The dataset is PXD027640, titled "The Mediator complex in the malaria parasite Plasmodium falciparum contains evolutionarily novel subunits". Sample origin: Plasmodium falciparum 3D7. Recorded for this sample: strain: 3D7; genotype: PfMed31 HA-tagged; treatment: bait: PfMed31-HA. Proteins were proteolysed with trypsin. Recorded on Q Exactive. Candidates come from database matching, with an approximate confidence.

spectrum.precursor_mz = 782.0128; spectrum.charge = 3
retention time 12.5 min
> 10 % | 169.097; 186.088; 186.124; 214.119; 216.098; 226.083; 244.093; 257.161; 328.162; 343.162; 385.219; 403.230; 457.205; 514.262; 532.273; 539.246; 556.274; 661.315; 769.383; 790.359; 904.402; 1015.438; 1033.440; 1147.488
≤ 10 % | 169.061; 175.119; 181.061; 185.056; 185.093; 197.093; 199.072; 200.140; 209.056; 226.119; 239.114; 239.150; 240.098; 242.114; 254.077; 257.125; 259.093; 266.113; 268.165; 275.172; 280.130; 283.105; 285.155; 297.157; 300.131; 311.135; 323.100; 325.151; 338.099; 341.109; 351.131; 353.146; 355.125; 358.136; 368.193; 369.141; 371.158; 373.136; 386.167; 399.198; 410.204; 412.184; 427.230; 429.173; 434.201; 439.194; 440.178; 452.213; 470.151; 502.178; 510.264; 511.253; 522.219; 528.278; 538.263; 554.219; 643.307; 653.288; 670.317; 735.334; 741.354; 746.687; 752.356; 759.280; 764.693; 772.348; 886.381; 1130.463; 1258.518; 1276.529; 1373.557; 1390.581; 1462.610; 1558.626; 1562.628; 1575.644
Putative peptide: NVENVNVNANENENEEEQQK (very strong)
Elemental formula: C92H146N30O42
Precursor mass error: -1.9 ppm
Share of listed intensity explained: 81%
Bond coverage: 16 of 19
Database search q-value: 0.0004
Species: Plasmodium falciparum
Precursor neutral mass: 2343.017 Da
What each peak is: 186.124 a2, 214.119 b2, 244.093 int. EN, 343.162 b3, 661.315 y5, 556.274 b5, 226.083 int. EN-H2O, 457.205 b4, 904.402 y7, 532.273 y4, 790.359 y6, 1147.488 y9, 328.162 int. NVN, 769.383 b7, 385.219 y3-H2O, 1033.440 y8, 257.161 y2-H2O, 539.246 b5-NH3, 186.088 int. NA, 1015.438 y8-H2O, 403.230 y3, 514.262 y4-H2O, 216.098 int. EN-CO, 275.172 y2, 325.151 b3-H2O, 752.356 b7-NH3, 440.178 b4-NH3, 653.288 b6-NH3, 670.317 b6, 1276.529 y10, 197.093 b2-NH3, 429.173 int. NANE, 772.348 y6-H2O, 1130.463 y9-NH3, 259.093 int. EE, 1390.581 y11, 1558.626 y13-NH3, 373.136 int. ENE, 538.263 b5-H2O, 1373.557 y11-NH3, 358.136 int. NEN, 427.230 int. NVNV, 355.125 int. ENE-H2O, 1575.644 y13, 300.131 int. NAN, 643.307 y5-H2O, 439.194 b4-H2O, 502.178 int. ENEE, 1258.518 y10-H2O, 399.198 int. NVNA, 528.278 a5, 257.125 int. QQ, 386.167 int. EQQ, 285.155 int. VNA